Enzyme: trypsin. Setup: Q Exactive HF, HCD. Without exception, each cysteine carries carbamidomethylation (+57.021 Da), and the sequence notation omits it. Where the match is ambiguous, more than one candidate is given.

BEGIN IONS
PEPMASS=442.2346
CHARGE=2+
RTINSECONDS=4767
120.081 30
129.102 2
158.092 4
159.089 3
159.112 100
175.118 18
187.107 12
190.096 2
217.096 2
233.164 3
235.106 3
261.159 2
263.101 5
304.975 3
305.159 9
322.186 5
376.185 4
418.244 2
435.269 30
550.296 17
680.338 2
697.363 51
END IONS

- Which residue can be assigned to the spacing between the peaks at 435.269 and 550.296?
  gap=115.027; residue=aspartate (D); residue mass=115.027

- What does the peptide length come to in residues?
  A total of 7 residues.

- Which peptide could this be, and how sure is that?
  SVFDLFR
Estimated confidence: near certain, 99%

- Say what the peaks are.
  175.118	y1
322.186	y2
435.269	y3
550.296	y4
697.363	y5
187.107	b2
158.092	y1-NH3
305.159	y2-NH3
418.244	y3-NH3
680.338	y5-NH3
159.112	a2
233.164	int LF-CO
235.106	int FD-CO
261.159	int LF
263.101	int FD
376.185	int FDL
120.081	Imm-F

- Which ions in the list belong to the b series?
  b2.

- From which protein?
  HCLS1-associated protein X-1 (Hax1, O35387), residues 2 to 8.

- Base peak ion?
  The peak at m/z 159.112 belongs to a2, i.e. the first 2 residues (SV), charge 1+, minus CO.

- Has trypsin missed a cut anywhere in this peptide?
  Missed cleavages: none.